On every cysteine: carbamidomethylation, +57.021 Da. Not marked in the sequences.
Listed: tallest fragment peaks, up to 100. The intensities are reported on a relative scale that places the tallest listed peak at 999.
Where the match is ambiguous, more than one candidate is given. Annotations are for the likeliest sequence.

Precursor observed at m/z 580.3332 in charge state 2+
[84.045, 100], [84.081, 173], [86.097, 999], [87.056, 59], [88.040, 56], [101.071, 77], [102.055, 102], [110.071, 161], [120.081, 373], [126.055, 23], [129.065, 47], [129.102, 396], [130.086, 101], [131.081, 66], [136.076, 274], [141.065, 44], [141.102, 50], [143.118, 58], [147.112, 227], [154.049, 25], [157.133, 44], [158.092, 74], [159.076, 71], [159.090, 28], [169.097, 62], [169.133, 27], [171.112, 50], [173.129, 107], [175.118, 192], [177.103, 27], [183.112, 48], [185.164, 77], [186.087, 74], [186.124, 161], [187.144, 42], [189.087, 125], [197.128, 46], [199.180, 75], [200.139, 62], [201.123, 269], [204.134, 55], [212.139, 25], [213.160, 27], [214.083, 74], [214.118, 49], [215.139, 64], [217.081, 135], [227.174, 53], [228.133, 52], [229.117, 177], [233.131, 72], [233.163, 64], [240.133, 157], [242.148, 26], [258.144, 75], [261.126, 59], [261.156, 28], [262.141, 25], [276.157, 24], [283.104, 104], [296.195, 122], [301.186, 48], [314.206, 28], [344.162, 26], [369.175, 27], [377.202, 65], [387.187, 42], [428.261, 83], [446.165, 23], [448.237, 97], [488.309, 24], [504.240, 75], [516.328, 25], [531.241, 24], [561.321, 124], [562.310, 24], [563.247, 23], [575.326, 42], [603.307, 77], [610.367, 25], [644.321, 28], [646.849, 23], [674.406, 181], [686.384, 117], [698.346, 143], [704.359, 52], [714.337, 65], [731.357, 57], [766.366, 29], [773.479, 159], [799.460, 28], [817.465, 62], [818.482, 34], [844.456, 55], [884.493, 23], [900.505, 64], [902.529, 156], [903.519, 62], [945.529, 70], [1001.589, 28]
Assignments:
147.112,y1 +K
276.157,y2 +E
377.202,y3 +T
448.237,y4 +A
561.321,y5 +L
674.406,y6 +L
773.479,y7 +V
902.529,y8 +E
1001.589,y9 +V
159.076,b2 +GT
258.144,b3 +V
387.187,b4 +E
884.493,b9
129.102,y1-H2O
130.086,y1-NH3
141.065,b2-H2O
240.133,b3-H2O
369.175,b4-H2O
131.081,a2
84.045,imm(E-H2O)
84.081,imm(K-NH3)
86.097,imm(L/I)
102.055,imm(E)
Possible identities:
#1 GTVEVLLATEK 99%
Formula: C51H90N12O18; Mass error: +1.9 ppm; Intensity explained: 39%; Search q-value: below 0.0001; Source protein: alpha-glucosidase (A0A7M6URF2); Residues: 501-511; Measured neutral mass: 1158.652 Da
Likely interfering peptide: LSLLQVGQDGK, charge 2, m/z 579.33; its peaks: b2 201.123, y2 204.134, b3 314.206, y5 504.240, y6 603.307, y8 844.456

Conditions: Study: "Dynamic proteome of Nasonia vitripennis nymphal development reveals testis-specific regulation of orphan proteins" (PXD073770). The origin of the sample is Nasonia vitripennis. Protein cleavage by trypsin. Data acquired on Q Exactive HF.